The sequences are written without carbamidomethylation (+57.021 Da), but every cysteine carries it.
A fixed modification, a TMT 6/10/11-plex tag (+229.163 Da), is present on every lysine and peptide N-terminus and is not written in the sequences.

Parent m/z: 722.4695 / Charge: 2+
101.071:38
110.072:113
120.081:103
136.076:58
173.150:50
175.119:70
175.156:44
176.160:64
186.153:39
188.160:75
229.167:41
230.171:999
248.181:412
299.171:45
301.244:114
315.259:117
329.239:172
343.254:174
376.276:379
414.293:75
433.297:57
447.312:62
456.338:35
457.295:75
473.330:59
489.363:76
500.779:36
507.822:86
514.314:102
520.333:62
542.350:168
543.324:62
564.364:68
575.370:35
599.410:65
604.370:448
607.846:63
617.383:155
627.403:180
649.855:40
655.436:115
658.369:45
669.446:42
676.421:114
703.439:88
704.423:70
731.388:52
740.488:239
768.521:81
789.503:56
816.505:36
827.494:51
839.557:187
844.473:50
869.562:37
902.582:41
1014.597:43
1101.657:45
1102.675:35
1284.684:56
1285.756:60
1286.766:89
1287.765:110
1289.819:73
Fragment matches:
| m/z | ion |
|---|---|
| 101.071 | imm(Q) |
| 230.171 | cleaved tag |
| 315.259 | a1 |
| 343.254 | b1 |
| 376.276 | y1 |
| 414.293 | b2 |
| 447.312 | y2 |
| 542.350 | b3 |
| 575.370 | y3 |
| 655.436 | b4 |
| 676.421 | y4 |
| 768.521 | b5 |
| 789.503 | y5 |
| 869.562 | b6 |
| 902.582 | y6 |
Candidates, best first:
- LAQLITQAK (99%)
Modifications: only the fixed ones; Precursor error: +1.2 ppm; Intensity explained: 36%; Bond coverage: 8 of 8; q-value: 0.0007; Taxon: Homo sapiens; Measured neutral mass: 1442.924 Da; Order not fixed by the main ion series: none

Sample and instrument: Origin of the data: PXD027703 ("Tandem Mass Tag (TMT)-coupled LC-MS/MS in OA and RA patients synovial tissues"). Origin (species): Homo sapiens. Sample conditions: run type: fraction series; material: synovial tissue; mixed groups: rheumatoid arthritis pools and osteoarthritis pools; extract: high pH reversed-phase peptide fraction. The proteins had been digested by trypsin. Mass spectrometer: Q Exactive. Fragmentation method: HCD.